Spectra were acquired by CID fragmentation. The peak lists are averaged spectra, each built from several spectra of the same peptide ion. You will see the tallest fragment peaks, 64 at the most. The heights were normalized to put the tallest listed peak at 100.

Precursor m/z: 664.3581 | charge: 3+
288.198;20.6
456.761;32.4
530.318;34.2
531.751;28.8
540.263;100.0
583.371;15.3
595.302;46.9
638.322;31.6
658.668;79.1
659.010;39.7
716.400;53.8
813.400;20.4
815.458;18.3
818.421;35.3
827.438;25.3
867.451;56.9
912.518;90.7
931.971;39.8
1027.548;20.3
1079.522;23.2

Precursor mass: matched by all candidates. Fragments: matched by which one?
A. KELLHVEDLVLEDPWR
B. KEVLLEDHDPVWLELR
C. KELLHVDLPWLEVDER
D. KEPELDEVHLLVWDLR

B.

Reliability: 99%
Matched peaks: y2+ (288.198) | y7++ (456.761) | y4+ (530.318) | b9-NH3++ (531.751) | b9++ (540.263) | b5+ (583.371) | b11++ (638.322) | p-NH3+++ (658.668) | p-NH3+++ isotope (659.010) | y5+ (716.400) | y6+ (815.458) | b7+ (827.438) | y14++ (867.451) | y7+ (912.518) | y15++ (931.971) | y8+ (1027.548) | b9+ (1079.522)